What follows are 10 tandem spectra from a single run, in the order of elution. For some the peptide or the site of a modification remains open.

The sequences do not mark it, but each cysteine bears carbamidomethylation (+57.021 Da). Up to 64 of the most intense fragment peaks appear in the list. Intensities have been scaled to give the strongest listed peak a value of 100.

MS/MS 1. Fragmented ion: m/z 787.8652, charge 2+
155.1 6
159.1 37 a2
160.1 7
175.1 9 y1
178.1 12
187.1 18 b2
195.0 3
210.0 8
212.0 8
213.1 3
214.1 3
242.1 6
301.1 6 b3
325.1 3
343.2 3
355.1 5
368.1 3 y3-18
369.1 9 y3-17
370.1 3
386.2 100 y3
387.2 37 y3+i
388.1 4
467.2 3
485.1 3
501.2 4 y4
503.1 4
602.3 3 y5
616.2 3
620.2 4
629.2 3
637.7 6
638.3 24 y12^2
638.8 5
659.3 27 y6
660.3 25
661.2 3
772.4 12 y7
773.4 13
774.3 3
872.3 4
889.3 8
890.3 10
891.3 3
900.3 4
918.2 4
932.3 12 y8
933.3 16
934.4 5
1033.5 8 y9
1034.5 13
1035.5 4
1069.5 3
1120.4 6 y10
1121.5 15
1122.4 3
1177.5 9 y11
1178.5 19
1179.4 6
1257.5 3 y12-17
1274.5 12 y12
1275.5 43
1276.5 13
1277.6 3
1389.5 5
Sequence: SVNPGSTCIGTDPNR (confidence 0.99)

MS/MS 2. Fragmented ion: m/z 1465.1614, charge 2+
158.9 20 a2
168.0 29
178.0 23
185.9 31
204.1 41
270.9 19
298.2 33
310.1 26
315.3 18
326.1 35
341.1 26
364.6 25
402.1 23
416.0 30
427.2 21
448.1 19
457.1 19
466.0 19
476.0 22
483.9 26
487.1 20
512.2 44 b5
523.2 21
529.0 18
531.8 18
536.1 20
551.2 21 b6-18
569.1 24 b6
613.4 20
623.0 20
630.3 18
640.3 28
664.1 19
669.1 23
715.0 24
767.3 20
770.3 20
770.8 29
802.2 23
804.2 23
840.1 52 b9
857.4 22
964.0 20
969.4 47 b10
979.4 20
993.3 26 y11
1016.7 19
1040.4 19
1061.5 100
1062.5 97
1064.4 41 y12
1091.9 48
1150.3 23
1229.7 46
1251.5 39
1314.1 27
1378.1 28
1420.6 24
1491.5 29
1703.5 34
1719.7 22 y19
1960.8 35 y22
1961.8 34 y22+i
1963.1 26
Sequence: EGPVEGEAAEPGSPTAAEGEAASAASSTSSPK (confidence 0.60) or FENGAFTYYGVPAIM[+15.9949]TSACSDNDVRK (confidence 0.10)

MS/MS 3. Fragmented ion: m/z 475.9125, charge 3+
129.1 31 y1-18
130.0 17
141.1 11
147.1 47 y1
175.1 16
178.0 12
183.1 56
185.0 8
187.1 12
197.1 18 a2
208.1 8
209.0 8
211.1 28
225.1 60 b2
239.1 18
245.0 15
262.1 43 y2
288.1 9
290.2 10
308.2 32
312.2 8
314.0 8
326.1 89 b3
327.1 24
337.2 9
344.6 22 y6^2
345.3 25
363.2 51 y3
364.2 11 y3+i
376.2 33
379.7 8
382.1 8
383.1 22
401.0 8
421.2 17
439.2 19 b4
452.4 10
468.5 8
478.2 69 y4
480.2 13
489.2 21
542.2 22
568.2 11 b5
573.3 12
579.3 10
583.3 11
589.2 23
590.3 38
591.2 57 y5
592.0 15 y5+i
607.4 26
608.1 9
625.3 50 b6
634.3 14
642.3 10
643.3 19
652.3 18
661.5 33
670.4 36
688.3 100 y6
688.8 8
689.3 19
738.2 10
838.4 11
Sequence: SHTLEGLPLDTDK (confidence 0.99)

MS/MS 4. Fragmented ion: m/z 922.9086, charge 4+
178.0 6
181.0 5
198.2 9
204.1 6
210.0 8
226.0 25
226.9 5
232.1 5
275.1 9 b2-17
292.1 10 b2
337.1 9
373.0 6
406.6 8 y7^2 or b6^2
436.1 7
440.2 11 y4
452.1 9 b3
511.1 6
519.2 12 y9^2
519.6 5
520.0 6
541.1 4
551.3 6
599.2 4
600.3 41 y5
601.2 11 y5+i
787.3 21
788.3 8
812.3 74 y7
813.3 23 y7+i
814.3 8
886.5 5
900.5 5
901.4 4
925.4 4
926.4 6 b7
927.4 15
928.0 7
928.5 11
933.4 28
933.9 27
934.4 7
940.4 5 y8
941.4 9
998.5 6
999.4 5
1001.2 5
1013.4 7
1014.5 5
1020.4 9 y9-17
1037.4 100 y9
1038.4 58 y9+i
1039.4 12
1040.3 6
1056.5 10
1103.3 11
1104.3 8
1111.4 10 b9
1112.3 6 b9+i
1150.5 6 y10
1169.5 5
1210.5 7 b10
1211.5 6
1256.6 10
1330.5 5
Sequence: YQCACQDGQVGCVPRCEEDLLLPQPDCPAPR (confidence 0.90)

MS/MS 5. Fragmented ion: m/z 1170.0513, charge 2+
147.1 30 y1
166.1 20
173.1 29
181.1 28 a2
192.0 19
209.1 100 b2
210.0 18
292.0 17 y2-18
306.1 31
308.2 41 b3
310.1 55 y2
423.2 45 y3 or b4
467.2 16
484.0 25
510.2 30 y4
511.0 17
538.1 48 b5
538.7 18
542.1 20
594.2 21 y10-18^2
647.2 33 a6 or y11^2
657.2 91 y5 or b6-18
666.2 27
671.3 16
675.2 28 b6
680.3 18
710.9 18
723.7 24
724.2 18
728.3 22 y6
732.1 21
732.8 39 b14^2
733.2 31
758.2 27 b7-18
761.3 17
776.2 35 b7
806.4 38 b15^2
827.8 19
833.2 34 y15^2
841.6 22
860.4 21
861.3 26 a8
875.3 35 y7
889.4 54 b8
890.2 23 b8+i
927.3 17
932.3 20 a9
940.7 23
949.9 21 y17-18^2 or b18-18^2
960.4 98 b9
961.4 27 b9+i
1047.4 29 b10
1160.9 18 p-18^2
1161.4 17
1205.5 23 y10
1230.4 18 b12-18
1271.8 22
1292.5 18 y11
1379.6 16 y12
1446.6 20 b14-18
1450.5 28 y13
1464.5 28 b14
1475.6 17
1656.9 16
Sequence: AHVDDHTLASSNTDFAFSLYK (confidence 0.99)

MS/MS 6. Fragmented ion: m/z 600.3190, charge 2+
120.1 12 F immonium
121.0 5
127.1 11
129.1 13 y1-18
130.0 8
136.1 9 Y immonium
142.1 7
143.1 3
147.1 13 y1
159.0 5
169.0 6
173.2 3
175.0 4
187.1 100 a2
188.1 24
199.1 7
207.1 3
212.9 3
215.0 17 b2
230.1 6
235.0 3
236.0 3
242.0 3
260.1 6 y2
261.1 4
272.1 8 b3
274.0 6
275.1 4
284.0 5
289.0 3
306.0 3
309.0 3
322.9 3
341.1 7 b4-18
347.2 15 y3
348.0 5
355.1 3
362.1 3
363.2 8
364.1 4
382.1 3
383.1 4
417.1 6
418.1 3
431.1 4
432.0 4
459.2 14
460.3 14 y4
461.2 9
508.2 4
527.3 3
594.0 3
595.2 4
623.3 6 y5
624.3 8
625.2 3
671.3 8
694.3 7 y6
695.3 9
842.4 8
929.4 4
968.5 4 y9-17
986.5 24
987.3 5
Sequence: DVGSFAYLSIK (confidence 0.99)

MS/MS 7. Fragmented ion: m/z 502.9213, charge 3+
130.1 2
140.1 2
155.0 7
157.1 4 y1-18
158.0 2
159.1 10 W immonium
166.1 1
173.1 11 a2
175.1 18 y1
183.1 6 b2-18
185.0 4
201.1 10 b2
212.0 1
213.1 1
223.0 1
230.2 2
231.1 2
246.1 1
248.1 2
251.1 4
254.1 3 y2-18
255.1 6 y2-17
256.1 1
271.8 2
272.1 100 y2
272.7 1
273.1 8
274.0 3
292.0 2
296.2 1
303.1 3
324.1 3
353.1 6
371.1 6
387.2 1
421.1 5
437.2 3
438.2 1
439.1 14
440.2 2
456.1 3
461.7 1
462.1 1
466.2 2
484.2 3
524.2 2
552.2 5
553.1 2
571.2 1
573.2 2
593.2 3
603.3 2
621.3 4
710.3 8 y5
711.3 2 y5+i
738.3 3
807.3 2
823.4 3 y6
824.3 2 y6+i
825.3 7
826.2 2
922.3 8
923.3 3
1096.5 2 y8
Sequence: EALPSWLHWDPR (confidence 0.99)

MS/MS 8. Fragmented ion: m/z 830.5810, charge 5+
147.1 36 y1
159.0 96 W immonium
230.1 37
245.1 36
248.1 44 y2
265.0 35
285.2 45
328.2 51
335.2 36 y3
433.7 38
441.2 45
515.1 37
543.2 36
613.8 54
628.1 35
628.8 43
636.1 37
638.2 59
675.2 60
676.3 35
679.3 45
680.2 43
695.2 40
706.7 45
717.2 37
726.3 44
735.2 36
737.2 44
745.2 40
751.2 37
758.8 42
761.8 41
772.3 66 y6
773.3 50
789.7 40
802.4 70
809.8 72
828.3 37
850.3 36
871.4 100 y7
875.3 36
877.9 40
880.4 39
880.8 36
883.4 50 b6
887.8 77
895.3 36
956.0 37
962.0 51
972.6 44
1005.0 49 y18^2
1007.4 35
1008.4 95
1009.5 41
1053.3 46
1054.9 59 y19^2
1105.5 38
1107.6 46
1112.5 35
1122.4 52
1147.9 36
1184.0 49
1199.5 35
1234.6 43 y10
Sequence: QFHFHWGSTDDCGSEHLVDGAPFSAELHLVHWNSTK (confidence 0.90)

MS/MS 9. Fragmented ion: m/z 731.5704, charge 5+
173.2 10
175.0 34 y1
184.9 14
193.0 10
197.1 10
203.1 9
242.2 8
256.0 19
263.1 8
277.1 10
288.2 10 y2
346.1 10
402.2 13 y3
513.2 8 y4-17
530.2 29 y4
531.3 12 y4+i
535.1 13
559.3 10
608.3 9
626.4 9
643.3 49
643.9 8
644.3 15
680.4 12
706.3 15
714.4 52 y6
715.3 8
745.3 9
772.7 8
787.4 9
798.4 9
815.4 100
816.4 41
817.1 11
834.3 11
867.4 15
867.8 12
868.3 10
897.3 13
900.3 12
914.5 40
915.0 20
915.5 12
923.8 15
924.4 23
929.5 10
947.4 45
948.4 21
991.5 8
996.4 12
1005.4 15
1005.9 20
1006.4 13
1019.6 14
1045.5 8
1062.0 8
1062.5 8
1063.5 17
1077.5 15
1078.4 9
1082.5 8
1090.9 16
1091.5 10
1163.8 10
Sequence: EVYSHVTCATDTNNIQFVFDAVTDVIIAKNLR (confidence 0.35)

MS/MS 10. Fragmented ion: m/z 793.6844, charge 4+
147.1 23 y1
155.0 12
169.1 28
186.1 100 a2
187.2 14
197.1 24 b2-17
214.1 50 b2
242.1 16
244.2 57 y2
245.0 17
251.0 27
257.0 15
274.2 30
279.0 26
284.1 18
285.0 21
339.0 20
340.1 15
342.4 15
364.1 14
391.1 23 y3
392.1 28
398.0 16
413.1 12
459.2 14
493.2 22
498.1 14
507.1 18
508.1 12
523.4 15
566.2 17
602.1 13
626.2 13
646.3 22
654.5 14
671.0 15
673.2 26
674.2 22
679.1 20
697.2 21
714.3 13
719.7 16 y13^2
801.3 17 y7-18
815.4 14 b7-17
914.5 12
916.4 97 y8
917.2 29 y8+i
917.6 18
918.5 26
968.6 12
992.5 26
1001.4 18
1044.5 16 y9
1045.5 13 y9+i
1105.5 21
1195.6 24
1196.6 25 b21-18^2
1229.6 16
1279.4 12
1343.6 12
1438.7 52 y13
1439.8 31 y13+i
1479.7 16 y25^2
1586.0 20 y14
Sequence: NVQLDYVDLYIIHFPLALKPGEELFPK (confidence 0.90)

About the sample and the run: Proteolytic enzyme: trypsin. Fragmentation mode: HCD. Low-resolution MS/MS; allow 0.5 m/z on fragment masses.